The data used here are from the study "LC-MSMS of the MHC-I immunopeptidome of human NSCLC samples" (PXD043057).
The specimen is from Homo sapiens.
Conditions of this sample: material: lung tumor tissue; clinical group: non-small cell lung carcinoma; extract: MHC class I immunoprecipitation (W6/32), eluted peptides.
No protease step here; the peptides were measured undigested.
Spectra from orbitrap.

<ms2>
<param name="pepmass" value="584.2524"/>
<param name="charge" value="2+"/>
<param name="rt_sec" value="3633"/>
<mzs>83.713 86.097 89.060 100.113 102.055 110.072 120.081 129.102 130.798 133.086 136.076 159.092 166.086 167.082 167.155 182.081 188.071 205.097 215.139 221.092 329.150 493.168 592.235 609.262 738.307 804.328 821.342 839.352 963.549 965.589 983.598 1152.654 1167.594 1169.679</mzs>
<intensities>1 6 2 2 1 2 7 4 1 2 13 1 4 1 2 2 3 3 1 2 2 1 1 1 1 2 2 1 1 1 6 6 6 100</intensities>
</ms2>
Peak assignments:
| m/z | ion |
|---|---|
| 102.055 | Imm-E |
| 110.072 | Imm-H |
| 120.081 | Imm-F |
| 136.076 | Imm-Y |
| 166.086 | y1 |
| 329.150 | y2 |
| 493.168 | b4-NH3 |
| 592.235 | b5-NH3 |
| 609.262 | b5 |
| 738.307 | b6 |
| 821.342 | b7-H2O |
| 839.352 | b7 |
Top hit: QHDEVETYF, very strong
Modified residues: none
Error: +1.9 ppm
Explained intensity: 19%
Backbone bonds with an ion: 4 of 8
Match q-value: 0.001
Source protein: Thimet oligopeptidase (THOP1, P52888)
Position in protein: 464-472
Protein's organism: Homo sapiens
Precursor neutral mass: 1166.490 Da
Order not fixed by the main ion series: Q1-V5